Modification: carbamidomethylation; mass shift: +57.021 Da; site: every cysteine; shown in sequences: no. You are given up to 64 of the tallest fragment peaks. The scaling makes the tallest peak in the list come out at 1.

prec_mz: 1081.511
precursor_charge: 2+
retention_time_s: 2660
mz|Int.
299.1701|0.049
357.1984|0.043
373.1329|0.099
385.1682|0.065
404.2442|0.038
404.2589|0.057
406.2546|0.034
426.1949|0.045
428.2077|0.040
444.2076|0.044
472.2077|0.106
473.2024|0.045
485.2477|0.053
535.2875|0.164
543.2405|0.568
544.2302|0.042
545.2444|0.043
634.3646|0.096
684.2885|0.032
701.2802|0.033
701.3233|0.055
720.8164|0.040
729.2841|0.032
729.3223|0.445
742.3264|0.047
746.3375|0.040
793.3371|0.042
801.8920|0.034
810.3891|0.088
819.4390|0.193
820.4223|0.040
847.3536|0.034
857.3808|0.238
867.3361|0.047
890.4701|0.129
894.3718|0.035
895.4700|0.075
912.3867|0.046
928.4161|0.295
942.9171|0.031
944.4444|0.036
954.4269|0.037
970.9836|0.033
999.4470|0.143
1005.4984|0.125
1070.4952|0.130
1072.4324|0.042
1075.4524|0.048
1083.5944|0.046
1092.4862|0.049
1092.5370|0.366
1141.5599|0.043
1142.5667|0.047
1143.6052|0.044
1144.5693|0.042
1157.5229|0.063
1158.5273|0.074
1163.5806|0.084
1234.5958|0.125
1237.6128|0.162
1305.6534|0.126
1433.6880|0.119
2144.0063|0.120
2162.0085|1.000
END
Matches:
- DEQVAWQAAASDAGGAVMSGIK (firm)
Mods: none | Formula: C91H144N26O33S | Theoretical neutral mass: 2161.0110 Da | Bonds covered: 14 of 21 | Order taken from the database: D1-Q3, G14-A16, S19-K22
Ions assigned: [(299.1701, "int QVA"), (373.1329, "b_3"), (404.2442, "y_4"), (444.2076, "a_4"), (472.2077, "b_4"), (485.2477, "int QVAW"), (535.2875, "y_5"), (543.2405, "b_5"), (634.3646, "y_6"), (701.3233, "a_6"), (729.3223, "b_6"), (801.8920, "y_17-NH3^2+"), (810.3891, "y_17^2+"), (819.4390, "y_9"), (857.3808, "b_7"), (890.4701, "y_10"), (928.4161, "b_8"), (999.4470, "b_9"), (1005.4984, "y_11"), (1070.4952, "b_10"), (1092.5370, "y_12"), (1157.5229, "b_11"), (1158.5273, "b_11 13C"), (1163.5806, "y_13"), (1234.5958, "y_14"), (1305.6534, "y_15"), (1433.6880, "y_16"), (2162.0085, "precursor")]

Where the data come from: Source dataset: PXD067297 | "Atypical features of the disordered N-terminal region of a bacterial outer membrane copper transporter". Sample species: Caulobacter vibrioides NA1000. The protease used was trypsin. The instrument was timsTOF Pro.